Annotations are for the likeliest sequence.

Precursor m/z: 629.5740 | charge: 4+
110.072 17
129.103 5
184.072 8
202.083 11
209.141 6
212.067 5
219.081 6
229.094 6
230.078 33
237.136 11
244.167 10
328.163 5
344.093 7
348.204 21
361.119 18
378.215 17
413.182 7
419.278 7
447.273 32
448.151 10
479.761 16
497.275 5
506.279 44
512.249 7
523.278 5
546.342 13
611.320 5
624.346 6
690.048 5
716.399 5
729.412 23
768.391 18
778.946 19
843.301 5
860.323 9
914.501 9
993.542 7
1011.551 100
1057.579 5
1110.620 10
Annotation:
- 110.07: imm(H)
- 129.10: y1-H2O
- 202.08: a2
- 209.14: internal HV-CO
- 212.07: b2-H2O
- 219.08: internal MS
- 229.09: internal NN
- 230.08: b2
- 237.14: internal HV
- 244.17: y2
- 328.16: internal NNV
- 344.09: b3-NH3
- 348.20: internal PIH
- 361.12: b3
- 413.18: internal PSNN
- 447.27: internal VPIH
- 448.15: b4
- 497.28: y9-H2O++
- 506.28: y9++
- 512.25: internal PSNNV
- 611.32: internal PSNNVV
- 624.35: y11++
- 690.05: y19+++
- 716.40: y6
- 729.41: y13++
- 778.95: y14++
- 843.30: b8-NH3
- 860.32: b8
- 914.50: y8
- 993.54: y9-H2O
- 1011.55: y9
- 1110.62: y10
Peptide call: NDMSPSNNVVPIHVPPTTENKPK (very strong)
Chemical formula: C108H175N31O36S
Theoretical neutral mass: 2514.2537 Da
Protein's organism: Homo sapiens
Measured neutral mass: 2514.267 Da

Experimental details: Sample species: Homo sapiens. The method of fragmentation was HCD.